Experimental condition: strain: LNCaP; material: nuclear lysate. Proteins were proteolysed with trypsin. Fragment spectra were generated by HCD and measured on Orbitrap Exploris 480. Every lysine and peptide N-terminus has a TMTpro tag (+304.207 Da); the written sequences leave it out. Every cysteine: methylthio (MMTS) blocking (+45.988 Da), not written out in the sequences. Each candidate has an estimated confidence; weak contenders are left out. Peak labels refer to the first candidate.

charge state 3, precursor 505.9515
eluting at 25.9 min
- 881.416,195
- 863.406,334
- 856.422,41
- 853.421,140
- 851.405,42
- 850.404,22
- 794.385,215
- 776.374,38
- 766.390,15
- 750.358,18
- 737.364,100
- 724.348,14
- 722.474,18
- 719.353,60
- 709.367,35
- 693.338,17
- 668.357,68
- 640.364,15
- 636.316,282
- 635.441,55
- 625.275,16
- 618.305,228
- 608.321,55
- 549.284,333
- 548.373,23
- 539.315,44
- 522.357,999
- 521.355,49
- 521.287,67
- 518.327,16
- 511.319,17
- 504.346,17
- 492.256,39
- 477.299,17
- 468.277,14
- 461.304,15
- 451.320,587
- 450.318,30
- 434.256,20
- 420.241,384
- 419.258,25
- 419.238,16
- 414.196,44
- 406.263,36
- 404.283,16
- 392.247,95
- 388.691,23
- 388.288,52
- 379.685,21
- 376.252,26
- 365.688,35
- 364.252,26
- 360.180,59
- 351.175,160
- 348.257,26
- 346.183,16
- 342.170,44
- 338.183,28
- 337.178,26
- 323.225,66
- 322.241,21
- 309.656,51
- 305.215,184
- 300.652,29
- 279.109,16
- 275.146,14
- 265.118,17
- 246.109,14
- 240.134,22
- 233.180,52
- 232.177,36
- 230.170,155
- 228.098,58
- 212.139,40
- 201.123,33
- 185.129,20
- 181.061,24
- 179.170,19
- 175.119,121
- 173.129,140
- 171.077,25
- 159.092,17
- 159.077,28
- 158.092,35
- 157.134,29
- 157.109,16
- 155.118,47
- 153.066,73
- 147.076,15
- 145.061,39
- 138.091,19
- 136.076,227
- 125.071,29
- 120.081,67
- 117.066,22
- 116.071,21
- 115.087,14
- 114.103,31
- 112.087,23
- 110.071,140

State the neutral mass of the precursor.
Evaluating 3 × (m/z − 1.00728) gives 1514.833 Da.

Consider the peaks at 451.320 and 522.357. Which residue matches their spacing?
The gap equals 71.037 and corresponds to alanine (A), which has a residue mass of 71.037.

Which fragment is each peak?
522.36 [y2], 451.32 [y1], 420.24 [b1], 863.41 [b6-H2O], 549.28 [b2], 636.32 [b3], 618.31 [b3-H2O], 794.39 [b5], 881.42 [b6], 305.22 [intact tag], 173.13 [internal SI-CO], 853.42 [a6], 737.36 [b4], 392.25 [a1], 521.29 [a2], 719.35 [b4-H2O], 228.10 [internal STG-H2O], 608.32 [a3], 635.44 [y3], 145.06 [internal GS], 776.37 [b5-H2O], 709.37 [a4], 201.12 [internal SI], 157.13 [internal IA-CO], 159.08 [internal TG], 117.07 [internal GS-CO], 185.13 [internal IA], 722.47 [y4], 504.35 [y2-H2O], 766.39 [a5], 246.11 [internal STG]

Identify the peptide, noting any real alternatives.
1. DESTGSIAK	99%

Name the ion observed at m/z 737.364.
The peak at m/z 737.364 belongs to b4, i.e. the first 4 residues (DEST), charge 1+.

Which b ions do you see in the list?
b1, b2, b3, b4, b5 and b6.

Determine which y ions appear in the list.
y1, y2, y3 and y4.

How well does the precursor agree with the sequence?
m/z (calc) = 505.9552; error = -7.3 ppm.